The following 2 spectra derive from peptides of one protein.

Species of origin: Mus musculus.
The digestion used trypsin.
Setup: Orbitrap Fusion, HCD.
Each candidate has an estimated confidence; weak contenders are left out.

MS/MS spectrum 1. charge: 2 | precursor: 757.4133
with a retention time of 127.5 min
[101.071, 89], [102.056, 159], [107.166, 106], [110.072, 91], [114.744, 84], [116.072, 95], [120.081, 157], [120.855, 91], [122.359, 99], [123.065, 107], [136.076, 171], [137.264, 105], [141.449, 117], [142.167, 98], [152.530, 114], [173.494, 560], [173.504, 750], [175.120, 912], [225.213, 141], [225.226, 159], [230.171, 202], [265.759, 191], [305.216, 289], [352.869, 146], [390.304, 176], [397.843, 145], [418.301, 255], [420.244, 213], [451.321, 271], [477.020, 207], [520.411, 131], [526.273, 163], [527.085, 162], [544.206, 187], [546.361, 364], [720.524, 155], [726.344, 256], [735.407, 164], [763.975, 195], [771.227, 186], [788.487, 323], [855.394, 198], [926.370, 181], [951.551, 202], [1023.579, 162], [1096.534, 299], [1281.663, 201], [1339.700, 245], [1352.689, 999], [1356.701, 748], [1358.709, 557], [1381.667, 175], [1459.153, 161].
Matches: {"(tmtpro)-LQLEYTATDR": "99%"}
Peak identities:
101.071  imm(Q)
102.056  imm(E)
136.076  imm(Y)
175.120  y1
305.216  cleaved tag
390.304  a1
418.301  b1
546.361  b2
726.344  y6
788.487  b4
855.394  y7
951.551  b5
1096.534  y9

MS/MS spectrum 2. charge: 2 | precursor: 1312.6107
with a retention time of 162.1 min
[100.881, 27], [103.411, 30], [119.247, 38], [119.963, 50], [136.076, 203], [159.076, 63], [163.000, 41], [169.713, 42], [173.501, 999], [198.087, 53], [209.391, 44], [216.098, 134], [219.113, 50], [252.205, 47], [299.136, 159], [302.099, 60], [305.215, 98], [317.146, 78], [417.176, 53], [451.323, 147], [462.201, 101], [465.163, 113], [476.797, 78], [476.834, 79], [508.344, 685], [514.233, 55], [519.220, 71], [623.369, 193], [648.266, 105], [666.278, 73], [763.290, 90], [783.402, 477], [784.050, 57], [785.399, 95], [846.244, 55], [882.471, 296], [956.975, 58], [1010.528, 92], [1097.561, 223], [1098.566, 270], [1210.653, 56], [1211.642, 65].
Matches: {"TGGTYGEDLGADYNLSQVC(cam)DGK(tmtpro)": "99%"}
Peak identities:
136.076  imm(Y)
159.076  b2
198.087  b3-H2O
216.098  b3
299.136  b4-H2O
302.099  GED internal
305.215  cleaved tag
317.146  b4
451.323  y1
462.201  b5-H2O
465.163  YGED internal
508.344  y2
519.220  b6-H2O
623.369  y3
648.266  b7-H2O
666.278  b7
763.290  b8-H2O
783.402  y4
882.471  y5
1010.528  y6
1097.561  y7
1098.566  y7 iso1
1210.653  y8

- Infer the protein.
  Fatty acid synthase (Fasn, P19096).